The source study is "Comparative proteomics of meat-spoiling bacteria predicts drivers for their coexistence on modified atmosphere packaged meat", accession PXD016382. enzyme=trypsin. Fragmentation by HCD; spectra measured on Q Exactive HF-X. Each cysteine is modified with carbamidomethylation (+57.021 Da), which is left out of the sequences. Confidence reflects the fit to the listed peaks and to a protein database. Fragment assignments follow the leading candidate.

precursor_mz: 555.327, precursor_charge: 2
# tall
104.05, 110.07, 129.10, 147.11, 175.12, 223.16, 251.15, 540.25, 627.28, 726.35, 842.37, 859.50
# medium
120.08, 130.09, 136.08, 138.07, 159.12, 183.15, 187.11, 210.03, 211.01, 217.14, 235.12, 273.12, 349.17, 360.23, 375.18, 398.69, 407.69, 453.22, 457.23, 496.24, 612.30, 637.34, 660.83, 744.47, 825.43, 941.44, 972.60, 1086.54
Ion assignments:
147.11	y1
360.23	y4
744.47	y8
859.50	y9
251.15	b2
637.34	b6
129.10	y1-18
130.09	y1-17
223.16	a2
110.07	H immonium
Matches:
#1 HIDASLIGGVK	confident, 99%
Calculated monoisotopic mass: 1108.6241 Da; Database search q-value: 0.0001; Protein: ATP synthase subunit delta (atpH, A0A1D2JXZ1); Protein's organism: Brochothrix thermosphacta